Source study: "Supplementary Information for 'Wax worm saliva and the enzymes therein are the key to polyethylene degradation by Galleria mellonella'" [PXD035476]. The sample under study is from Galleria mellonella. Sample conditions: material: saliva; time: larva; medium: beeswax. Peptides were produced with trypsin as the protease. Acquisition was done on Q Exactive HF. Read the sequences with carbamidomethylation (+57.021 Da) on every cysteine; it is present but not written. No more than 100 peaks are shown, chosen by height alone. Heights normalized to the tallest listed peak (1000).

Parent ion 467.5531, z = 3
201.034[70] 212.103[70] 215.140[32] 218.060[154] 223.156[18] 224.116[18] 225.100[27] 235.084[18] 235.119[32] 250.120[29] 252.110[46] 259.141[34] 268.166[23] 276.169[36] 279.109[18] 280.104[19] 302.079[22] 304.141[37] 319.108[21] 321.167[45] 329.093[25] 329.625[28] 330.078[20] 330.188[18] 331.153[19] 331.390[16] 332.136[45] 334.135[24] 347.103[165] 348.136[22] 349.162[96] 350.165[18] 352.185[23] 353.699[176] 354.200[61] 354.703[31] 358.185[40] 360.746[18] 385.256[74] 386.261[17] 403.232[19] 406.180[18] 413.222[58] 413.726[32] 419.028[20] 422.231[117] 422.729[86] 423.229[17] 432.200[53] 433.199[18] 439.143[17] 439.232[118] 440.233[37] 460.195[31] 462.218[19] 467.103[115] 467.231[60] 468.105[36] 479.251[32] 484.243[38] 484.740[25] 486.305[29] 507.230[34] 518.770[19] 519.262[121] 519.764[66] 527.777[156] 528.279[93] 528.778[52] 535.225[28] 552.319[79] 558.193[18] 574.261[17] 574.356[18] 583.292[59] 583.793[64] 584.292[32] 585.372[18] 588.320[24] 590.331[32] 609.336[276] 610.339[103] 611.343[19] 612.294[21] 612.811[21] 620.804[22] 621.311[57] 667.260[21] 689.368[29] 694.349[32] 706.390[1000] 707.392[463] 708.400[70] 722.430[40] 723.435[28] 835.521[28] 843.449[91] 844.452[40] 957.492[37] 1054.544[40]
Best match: CGEPNHPGIYTR (99%)
Modified residues: only the fixed ones | Chemical formula: C59H89N19O19S | Precursor mass error: +5.1 ppm | Matched intensity: 74% | Backbone bonds with an ion: 10 of 11 | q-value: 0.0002 | Protein: Proclotting enzyme-like (LOC113510248, A0ABM3MS10) | Order taken from the database: T11-R12
Fragment matches:
internal-PN 212.103
b2 218.060
internal-NH-CO 224.116
internal-HP 235.119
internal-NH 252.110
y2-NH3 259.141
internal-PGI 268.166
y2 276.169
a3 319.108
b3-H2O 329.093
b3 347.103
b6(2+) 348.136
internal-PNH 349.162
internal-PNH+i 350.165
y9(3+) 352.185
y6(2+) 353.699
y6(2+)+i 354.200
y6(2+)+2i 354.703
y7-H2O(2+) 413.222
y7-H2O(2+)+i 413.726
y7(2+) 422.231
y7(2+)+i 422.729
y7(2+)+2i 423.229
y3 439.232
y3+i 440.233
y8(2+) 479.251
y9-H2O(2+) 518.770
y9-NH3(2+) 519.262
y9-NH3(2+)+i 519.764
y9(2+) 527.777
y9(2+)+i 528.279
y9(2+)+2i 528.778
y4 552.319
b5 558.193
y10-H2O(2+) 583.292
y10-H2O(2+)+i 583.793
y10-H2O(2+)+2i 584.292
y5 609.336
y5+i 610.339
y5+2i 611.343
y11-NH3(2+) 612.294
y11(2+) 620.804
y6-NH3 689.368
y6 706.390
y6+i 707.392
y6+2i 708.400
y7 843.449
y7+i 844.452
y8 957.492
y9 1054.544
Probably mixed in: RSNTDDDSHLHVTPIR (4+), giving b3 358.185, y3 385.256, y4 486.305, b5 574.261, y5 585.372, y6 722.430, y7 835.521